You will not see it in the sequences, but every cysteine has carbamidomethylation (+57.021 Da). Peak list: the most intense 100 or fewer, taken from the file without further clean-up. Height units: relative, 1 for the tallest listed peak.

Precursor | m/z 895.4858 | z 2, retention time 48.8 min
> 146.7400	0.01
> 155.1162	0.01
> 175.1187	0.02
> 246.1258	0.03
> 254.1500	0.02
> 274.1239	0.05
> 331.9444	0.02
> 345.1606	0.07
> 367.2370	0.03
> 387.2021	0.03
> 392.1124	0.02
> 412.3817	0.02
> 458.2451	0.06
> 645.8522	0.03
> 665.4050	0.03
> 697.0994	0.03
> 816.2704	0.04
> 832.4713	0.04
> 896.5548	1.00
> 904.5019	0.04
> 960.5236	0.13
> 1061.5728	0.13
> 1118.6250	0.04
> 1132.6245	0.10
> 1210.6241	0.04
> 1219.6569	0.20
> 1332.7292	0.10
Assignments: y1 = 175.12, y7 = 832.47, y9 = 960.52, y10 = 1061.57, y11 = 1132.62, y12 = 1219.66, y13 = 1332.73, b3 = 345.16, b4 = 458.25, internal IC-CO = 246.13, internal IC = 274.12
Leading candidate: AICILSATGAVTNVMLR - 0.99
PTMs: only the fixed ones | Elemental formula: C76H136N22O23S2 | Monoisotopic mass: 1788.9590 Da | Precursor mass error: -1.1 ppm | Bonds covered: 8 of 16 | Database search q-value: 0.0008 | Precursor neutral mass: 1788.957 Da | Residues whose order the peaks leave open: A1-C3, G9-A10, V11-L16

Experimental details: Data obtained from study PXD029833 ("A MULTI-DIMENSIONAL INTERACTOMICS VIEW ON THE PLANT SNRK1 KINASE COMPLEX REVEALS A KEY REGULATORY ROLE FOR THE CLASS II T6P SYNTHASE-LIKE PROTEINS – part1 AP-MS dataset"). Material from Arabidopsis thaliana was analysed. Protein digestion was performed with trypsin.